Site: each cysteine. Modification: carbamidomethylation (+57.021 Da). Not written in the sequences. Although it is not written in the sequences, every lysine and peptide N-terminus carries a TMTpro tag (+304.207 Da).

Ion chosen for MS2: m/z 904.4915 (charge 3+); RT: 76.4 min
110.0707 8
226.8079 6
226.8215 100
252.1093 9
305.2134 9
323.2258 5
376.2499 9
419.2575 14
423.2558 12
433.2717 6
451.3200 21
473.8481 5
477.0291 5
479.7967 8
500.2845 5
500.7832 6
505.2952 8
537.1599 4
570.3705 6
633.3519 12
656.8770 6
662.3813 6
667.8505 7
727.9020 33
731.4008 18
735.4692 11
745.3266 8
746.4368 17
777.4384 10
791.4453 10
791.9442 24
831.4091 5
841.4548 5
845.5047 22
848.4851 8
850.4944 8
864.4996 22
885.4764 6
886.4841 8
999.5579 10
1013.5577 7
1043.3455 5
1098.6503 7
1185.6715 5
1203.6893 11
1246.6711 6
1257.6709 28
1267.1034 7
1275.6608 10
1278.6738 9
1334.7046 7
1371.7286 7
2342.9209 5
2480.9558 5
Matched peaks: [(110.07, "H immonium"), (305.21, "cleaved tag"), (376.25, "b1"), (451.32, "y1"), (505.30, "b2"), (633.35, "b4"), (727.90, "b12++"), (735.47, "y4"), (746.44, "b5"), (841.45, "b14-NH3++"), (845.50, "b6"), (850.49, "y5"), (1013.56, "y6"), (1098.65, "b9-H2O"), (1185.67, "b10-H2O"), (1203.69, "b10"), (1257.67, "y8"), (1371.73, "y9")]
Best candidate: AEAGIVISASHNPFYDNGIK (0.99)
Mods: only the fixed ones
Molecular formula: C110[13C]14H193N27[15N]4O36
Calculated monoisotopic mass: 2710.4576 Da
Mass error: -1.8 ppm
Share of listed intensity explained: 37%
Cleavages seen: 12 of 19
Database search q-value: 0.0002
Residues whose order the peaks leave open: A3-G4, I7-S10, P13-F14, N17-I19

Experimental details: Proteins were proteolysed with trypsin. The instrument in this experiment was Orbitrap Fusion Lumos.